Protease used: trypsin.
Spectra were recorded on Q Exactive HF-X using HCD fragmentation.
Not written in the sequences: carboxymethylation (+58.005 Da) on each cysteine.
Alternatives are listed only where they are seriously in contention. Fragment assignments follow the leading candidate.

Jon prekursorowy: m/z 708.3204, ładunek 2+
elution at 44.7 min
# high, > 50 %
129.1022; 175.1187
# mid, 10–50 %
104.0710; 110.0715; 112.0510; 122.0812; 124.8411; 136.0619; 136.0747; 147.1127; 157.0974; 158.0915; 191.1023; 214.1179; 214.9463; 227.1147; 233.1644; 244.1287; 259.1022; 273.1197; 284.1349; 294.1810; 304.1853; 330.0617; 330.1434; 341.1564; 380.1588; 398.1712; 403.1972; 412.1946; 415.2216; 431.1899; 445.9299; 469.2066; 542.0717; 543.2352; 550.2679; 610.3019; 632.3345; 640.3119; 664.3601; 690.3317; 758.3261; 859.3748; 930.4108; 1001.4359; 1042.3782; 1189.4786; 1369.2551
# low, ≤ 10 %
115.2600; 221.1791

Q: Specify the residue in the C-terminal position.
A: A (alanine).

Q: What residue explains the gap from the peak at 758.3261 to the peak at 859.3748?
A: The spacing comes out at 101.0487. That corresponds to threonine (T), residue mass 101.0477.

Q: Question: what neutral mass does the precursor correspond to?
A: The calculation (m/z − 1.00728) × 2 returns 1414.626 Da.

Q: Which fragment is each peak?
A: 110.0715 (imm. H), 129.1022 (a(2)), 157.0974 (b(2)), 214.1179 (b(3)), 227.1147 (y(2)), 244.1287 (internal-VGS), 259.1022 (internal-GSN), 273.1197 (internal-SNA), 284.1349 (y(3)), 330.1434 (internal-GSNA), 341.1564 (y(4)), 398.1712 (b(5)-NH3), 412.1946 (y(5)), 469.2066 (b(6)-NH3), 543.2352 (y(6)), 640.3119 (b(8)-H2O), 758.3261 (y(8)), 859.3748 (y(9)), 930.4108 (y(10))

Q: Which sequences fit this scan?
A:
- GVGSNAATSQMAGGHA [firm, 99%]